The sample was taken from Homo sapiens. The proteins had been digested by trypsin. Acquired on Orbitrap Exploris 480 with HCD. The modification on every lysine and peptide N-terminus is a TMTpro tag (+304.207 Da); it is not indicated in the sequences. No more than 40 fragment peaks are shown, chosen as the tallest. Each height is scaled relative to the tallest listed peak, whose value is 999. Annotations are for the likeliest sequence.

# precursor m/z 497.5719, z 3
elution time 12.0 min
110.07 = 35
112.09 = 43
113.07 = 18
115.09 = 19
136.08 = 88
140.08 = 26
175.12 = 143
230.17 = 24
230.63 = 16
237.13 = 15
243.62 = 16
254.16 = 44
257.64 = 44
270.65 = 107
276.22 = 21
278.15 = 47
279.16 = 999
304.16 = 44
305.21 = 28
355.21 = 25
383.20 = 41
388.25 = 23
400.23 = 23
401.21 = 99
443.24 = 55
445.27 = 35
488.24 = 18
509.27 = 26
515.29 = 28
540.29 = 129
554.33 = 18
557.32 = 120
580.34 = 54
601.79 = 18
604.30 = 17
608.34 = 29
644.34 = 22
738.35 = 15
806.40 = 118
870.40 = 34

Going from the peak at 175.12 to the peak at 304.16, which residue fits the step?
The difference is 129.04, which corresponds to glutamate (E), residue mass 129.04.

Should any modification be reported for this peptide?
Yes. On the peptide: oxidation on M1 and oxidation on M4.

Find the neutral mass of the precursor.
That works out to 1489.694 Da: (m/z − 1.00728) × 3.

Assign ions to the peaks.
279.16 → y4²⁺
175.12 → y1
540.29 → y4-NH3
557.32 → y4
270.65 → y4-NH3²⁺
136.08 → imm Y
443.24 → y3-NH3
254.16 → internal-PR
304.16 → y2
112.09 → imm R-NH3
383.20 → internal-PRE
445.27 → b2-CH4SO
870.40 → b5-CH4SO
608.34 → b3-CH4SO
305.21 → intact tag
509.27 → b2
644.34 → a3
230.63 → y3²⁺

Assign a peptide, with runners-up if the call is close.
M(ox)GYM(ox)DPRER
Match confidence: 99%
Other possibilities: none in contention

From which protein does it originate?
Splicing factor, proline- and glutamine-rich (SFPQ, P23246), residues 600 to 608.

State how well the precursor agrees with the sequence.
Using the theoretical m/z of 497.5732, one obtains an error of -2.6 ppm.